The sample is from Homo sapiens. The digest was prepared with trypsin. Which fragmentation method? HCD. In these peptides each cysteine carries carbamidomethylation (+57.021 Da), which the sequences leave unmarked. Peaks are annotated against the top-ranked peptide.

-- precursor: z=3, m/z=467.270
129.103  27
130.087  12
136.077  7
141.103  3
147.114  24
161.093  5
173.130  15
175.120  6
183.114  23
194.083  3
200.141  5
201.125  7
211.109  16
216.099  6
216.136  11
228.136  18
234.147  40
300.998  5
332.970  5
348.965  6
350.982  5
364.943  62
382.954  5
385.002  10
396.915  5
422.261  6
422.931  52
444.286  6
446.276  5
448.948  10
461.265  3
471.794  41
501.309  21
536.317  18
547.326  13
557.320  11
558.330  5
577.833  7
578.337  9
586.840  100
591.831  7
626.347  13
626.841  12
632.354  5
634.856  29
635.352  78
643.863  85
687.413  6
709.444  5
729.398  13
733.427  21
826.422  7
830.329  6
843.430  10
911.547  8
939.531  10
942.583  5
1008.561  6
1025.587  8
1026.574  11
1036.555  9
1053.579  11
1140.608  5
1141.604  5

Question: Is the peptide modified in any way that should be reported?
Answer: No modifications to list.

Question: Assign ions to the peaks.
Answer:
y1-H2O+	129.103
y1-NH3+	130.087
y1+	147.114
internal LS-CO	173.130
internal LS-H2O	183.114
a2+	200.141
internal LS	201.125
b2-NH3+	211.109
internal NT	216.099
y2-H2O+	216.136
b2+	228.136
y2+	234.147
y8++	422.261
y4+	444.286
p-H2O+++	461.265
y9++	471.794
y5+	501.309
y10++	536.317
y11-H2O++	577.833
y11-H2O++ 13C	578.337
y11++	586.840
y12-H2O++	634.856
y12-NH3++	635.352
y12++	643.863
y7+	687.413
y9+	942.583
a10+	1025.587
b10-NH3+	1036.555
b10+	1053.579

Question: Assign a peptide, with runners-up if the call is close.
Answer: LNTEVRSVGPLSK
Est. probability: 99%
Alternatives: none

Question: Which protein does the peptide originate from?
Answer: Ephrin type-A receptor 8 (EPHA8, P29322), residues 166 to 178.

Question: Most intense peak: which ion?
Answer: At m/z 586.840: y11++, corresponding to the last 11 residues (TEVRSVGPLSK), charge 2+.